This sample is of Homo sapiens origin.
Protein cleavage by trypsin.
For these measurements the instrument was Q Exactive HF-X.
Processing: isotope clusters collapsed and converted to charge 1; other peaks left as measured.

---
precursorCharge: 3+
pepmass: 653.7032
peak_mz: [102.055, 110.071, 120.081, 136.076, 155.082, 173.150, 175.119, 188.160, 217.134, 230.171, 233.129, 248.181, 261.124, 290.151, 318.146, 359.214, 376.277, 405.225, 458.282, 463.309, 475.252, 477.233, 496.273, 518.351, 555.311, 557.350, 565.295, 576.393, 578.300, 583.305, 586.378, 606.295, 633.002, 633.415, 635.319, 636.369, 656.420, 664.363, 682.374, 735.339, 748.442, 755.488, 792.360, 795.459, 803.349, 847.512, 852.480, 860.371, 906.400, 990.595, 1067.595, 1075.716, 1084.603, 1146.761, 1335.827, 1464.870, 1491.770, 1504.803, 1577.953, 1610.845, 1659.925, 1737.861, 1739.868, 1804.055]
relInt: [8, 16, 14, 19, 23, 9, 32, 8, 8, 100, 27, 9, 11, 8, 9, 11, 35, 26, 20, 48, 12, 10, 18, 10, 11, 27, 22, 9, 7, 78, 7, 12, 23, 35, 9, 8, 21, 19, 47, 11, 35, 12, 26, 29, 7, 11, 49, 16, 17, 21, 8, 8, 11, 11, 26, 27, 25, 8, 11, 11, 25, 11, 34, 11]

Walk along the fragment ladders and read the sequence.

The precursor at m/z 653.7032 with charge 3+ has a neutral mass of 1958.088 Da.

In the y series, reading runs from the C-terminus and begins at water plus a proton (19.018):
y1 376.277: +357.259 = K(+229.16)
y2 463.309: +87.032 = S
y3 576.393: +113.084 = L/I
y4 633.415: +57.022 = G
y5 748.442: +115.027 = D
y6 847.512: +99.070 = V
Intact peptide (MH+) less the final y ion: 1111.58 = a stretch that the mass alone does not identify

Take a proton (1.007) as the start and read the b series from the N-terminus:
b1 359.214: +358.207 = E with the terminal +229.16
b2 496.273: +137.059 = H
b3 583.305: +87.032 = S
b4 682.374: +99.069 = V
b5 795.459: +113.085 = L/I
b6 852.480: +57.021 = G

Joining the ladders at b 852.480 and y 847.512: 260.11 = a mass that would fit L/I + M(+15.99), or P + Y

Putting the steps together: (tmt)-EHSVLG[260.11 Da]VDGLSK(tmt). This is not a full sequence. L = Leu or Ile.

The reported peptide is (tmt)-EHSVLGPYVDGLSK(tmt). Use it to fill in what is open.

260.11 Da is PY, whose residues add up to 260.116.
Peptide mass: 1958.088 Da (calculated).

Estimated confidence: 99%
Peak assignments:
376.277  y1
463.309  y2
576.393  y3
633.415  y4
748.442  y5
847.512  y6
359.214  b1
496.273  b2
583.305  b3
682.374  b4
795.459  b5
852.480  b6
565.295  b3-H2O
664.363  b4-H2O
555.311  a3
318.146  GPY internal
102.055  immonium E
110.071  immonium H
136.076  immonium Y
230.171  intact tag